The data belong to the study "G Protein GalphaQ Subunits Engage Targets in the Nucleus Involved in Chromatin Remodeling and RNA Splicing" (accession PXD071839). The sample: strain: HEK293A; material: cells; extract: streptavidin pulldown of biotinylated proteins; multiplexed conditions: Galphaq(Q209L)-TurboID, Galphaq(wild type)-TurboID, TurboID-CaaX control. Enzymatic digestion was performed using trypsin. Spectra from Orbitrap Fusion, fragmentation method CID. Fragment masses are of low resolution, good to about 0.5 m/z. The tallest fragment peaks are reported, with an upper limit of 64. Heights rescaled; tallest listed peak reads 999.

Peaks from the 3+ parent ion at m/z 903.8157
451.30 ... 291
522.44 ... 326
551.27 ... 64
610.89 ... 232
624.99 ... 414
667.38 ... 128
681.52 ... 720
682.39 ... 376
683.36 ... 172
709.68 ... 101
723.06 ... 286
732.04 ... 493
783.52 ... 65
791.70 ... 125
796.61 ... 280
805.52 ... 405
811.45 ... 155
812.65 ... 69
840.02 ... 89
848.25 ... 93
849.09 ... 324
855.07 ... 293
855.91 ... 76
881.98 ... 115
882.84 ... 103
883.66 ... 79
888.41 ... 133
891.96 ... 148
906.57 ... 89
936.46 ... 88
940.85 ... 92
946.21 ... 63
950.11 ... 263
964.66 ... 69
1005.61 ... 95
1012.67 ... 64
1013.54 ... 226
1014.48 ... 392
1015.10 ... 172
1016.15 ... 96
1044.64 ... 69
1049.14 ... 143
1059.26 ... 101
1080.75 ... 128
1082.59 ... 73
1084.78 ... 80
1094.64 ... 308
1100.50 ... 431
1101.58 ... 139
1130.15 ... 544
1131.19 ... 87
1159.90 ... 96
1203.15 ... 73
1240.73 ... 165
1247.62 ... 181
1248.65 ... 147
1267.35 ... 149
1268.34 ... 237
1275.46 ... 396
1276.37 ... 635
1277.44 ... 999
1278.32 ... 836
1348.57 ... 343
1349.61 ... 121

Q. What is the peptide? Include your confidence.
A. [TMTpro]-SK[TMTpro]GYGFITFSDSEC[Carbamidomethyl]AK[TMTpro] (prob. 99%)

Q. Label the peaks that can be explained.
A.
451.30,y1
522.44,y2
681.52,b7^2
682.39,y3
683.36,y3+i
723.06,b8-H2O^2 or y10-NH3^2
732.04,b8^2
811.45,y4
840.02,b10-H2O^2
849.09,b10^2
950.11,b12^2
1005.61,b13-H2O^2
1013.54,y6
1014.48,b13^2
1044.64,b4
1082.59,y7-H2O
1094.64,b14^2
1100.50,y7
1130.15,b15^2
1159.90,y15^2
1247.62,y8
1348.57,y9
1349.61,y9+i

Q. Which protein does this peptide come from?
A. RNA-binding protein 39 (RBM39, Q14498), residues 290 to 305.